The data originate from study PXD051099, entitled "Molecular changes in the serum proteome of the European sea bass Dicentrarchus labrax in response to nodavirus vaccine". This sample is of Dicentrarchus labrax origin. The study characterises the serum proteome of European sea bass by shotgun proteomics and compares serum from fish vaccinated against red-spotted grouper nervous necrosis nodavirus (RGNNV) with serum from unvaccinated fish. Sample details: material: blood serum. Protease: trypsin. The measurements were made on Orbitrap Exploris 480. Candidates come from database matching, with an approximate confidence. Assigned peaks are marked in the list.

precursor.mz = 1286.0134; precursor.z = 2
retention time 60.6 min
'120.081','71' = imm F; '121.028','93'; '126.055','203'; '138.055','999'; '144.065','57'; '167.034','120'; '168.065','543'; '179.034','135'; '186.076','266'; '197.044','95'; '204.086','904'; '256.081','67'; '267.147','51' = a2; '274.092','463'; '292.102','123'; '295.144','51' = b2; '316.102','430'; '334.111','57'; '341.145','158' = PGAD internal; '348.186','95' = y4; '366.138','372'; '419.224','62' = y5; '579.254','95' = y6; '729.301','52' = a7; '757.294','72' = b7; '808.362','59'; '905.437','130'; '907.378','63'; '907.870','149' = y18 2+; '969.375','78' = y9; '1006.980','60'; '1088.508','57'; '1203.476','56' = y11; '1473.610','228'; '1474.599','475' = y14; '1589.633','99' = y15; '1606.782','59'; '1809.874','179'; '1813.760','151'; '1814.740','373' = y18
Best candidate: FFSSGC[Carbamidomethyl]APGADPSSSFC[Carbamidomethyl]TQ[Deamidated]C[Carbamidomethyl]AGSGK
Match confidence: 85%
Modifications: carbamidomethylation on C6, carbamidomethylation on C17, deamidation on Q19 and carbamidomethylation on C20 | Elemental formula: C106H155N29O40S3 | Theoretical neutral mass: 2570.0148 Da | Precursor error: -1.0 ppm | Explained intensity: 25% | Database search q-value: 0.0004 | Observed mass: 2570.012 Da | Order taken from the database: S3-A7, P8-A10, P12-S14, S15-F16, C17-Q19, G22-K25